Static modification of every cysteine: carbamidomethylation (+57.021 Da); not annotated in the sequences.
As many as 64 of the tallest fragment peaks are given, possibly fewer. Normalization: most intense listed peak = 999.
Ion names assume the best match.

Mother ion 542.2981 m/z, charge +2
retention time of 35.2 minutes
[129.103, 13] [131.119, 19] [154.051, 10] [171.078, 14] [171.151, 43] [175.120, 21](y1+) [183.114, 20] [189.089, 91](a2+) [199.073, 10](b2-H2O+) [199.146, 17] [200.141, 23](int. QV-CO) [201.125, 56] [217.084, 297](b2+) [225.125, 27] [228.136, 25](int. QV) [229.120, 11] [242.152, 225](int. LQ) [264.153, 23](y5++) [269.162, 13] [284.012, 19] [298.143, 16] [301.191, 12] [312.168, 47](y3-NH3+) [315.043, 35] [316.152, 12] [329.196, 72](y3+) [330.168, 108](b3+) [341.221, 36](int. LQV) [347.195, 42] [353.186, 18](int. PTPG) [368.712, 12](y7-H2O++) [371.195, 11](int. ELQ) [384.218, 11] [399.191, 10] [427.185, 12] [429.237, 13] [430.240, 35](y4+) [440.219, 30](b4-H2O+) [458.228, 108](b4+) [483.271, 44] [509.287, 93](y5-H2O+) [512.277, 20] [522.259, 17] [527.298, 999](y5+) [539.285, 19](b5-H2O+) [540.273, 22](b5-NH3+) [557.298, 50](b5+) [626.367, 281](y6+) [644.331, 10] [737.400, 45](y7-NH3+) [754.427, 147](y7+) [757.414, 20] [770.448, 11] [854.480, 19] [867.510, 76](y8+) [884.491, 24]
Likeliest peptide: SELQVPTPGR (high)
Modifications: none | Chemical formula: C46H78N14O16 | Calculated mass: 1082.5720 Da | Precursor mass error: +8.9 ppm

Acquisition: Biological source: Homo sapiens. Fragmentation type: HCD.